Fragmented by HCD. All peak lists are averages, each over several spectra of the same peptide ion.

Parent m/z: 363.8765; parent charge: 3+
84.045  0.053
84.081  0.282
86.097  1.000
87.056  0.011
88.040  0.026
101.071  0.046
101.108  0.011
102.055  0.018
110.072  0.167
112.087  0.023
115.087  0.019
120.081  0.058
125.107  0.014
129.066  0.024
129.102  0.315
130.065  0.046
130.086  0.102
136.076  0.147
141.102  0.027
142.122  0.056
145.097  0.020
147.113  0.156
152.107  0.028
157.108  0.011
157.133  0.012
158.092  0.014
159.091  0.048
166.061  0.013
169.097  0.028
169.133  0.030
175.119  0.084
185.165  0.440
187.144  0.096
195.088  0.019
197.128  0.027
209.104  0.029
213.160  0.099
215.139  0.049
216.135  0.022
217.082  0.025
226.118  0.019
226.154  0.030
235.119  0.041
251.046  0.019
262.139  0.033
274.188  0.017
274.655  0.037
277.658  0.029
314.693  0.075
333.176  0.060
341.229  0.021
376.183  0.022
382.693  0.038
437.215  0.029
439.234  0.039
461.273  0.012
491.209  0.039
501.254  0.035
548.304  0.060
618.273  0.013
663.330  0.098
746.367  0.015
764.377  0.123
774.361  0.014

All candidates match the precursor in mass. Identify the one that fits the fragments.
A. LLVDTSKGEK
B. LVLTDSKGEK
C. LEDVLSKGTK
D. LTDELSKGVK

B
Matches among the b and y ions: 7 for A, 10 for B, 1 for C and 3 for D.

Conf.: 99%
What each peak is: 86.10 -> imm(L/I), 185.17 -> a2, 129.10 -> y1-18, 84.08 -> imm(K-17), 147.11 -> y1, 764.38 -> y7, 130.09 -> y1-17, 213.16 -> b2, 663.33 -> y6, 187.14 -> int. LT-28, 333.18 -> y3, 548.30 -> y5, 84.05 -> imm(E-18), 215.14 -> int. LT, 439.23 -> y8^2, 382.69 -> y7^2, 274.66 -> y5^2, 197.13 -> int. LT-18, 88.04 -> imm(D), 217.08 -> int. TD, 216.14 -> int. SK, 102.06 -> imm(E), 746.37 -> y7-18, 461.27 -> y4, 101.11 -> imm(K)